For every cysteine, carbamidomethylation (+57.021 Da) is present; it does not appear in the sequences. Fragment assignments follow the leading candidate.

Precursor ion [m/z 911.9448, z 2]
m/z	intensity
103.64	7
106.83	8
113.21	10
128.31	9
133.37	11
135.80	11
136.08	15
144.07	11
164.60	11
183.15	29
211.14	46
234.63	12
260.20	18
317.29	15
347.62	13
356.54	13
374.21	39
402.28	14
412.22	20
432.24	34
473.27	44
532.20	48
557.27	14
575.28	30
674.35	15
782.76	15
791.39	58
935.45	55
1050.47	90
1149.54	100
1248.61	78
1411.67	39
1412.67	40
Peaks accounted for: y11 (1149.54); y10 (1050.47); y12 (1248.61); y7 (791.39); y9 (935.45); int(PFDGD) (532.20); int(PL) (211.14); int(PLYV) (473.27); y13 13C (1412.67); int(PLY) (374.21); y13 (1411.67); y4 (432.24); b6 (575.28); int(PL-CO) (183.15); b5 (412.22); y2 (260.20); imm. Y (136.08); b7 (674.35); b6-H2O (557.27)
Suggested sequence: GGSPLYVVDGSPFDGDIK, 0.90
Modified residues: none; Chemical formula: C82H123N19O28; Calculated mass: 1821.8785 Da; Mass error: -1.9 ppm; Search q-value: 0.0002; Precursor neutral mass: 1821.875 Da; Peptide ends: one end was not made by the enzyme; Residues whose order the peaks leave open: G1-L5, G10-S11, P12-D14, G15-D16, I17-K18

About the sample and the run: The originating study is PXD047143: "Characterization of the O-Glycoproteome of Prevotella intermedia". The specimen is from Prevotella intermedia ATCC 25611 = DSM 20706. Recorded for this sample: strain: ATCC 25611. The protease used was trypsin. For these measurements the instrument was Orbitrap Fusion Lumos.